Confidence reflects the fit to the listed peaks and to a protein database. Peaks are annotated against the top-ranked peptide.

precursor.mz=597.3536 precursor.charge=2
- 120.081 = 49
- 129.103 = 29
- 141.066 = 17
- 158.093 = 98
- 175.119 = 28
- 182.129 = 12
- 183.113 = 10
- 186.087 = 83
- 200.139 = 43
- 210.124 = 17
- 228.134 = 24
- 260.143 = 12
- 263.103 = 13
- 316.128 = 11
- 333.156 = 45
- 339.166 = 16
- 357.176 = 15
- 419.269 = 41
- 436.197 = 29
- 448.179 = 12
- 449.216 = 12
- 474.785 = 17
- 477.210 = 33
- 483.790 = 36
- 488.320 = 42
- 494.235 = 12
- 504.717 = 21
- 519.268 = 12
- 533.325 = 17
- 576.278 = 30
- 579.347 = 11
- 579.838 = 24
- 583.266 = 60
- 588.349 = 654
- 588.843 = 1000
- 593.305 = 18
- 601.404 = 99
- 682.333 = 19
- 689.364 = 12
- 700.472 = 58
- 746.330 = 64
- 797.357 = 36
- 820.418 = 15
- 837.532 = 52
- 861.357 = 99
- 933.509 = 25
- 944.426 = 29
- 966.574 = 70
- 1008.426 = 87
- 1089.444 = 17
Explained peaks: 588.84 is prec-NH3++; 588.35 is prec-H2O++; 601.40 is y5+; 158.09 is y1-NH3+; 966.57 is y8+; 700.47 is y6+; 837.53 is y7+; 200.14 is a2+; 488.32 is y4+; 419.27 is y7++; 483.79 is y8++; 477.21 is b4-NH3+; 576.28 is b5-NH3+; 175.12 is y1+; 228.13 is b2+; 593.31 is b5+; 533.33 is y9++; 474.79 is y8-H2O++; 210.12 is b2-H2O+; 339.17 is b3-H2O+; 357.18 is b3+; 689.36 is b6-NH3+; 494.24 is b4+
Putative peptide: QVEHVLSLLR
Estimated confidence: 99%
Not ruled out: none
Mods: none
Elemental formula: C53H92N16O15
Precursor error: -0.1 ppm
Intensity explained: 74%
Order not fixed by the main ion series: S7-L9

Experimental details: Sample details: run type: standard. The data were collected using HCD fragmentation. These are synthetic peptides, not a digest.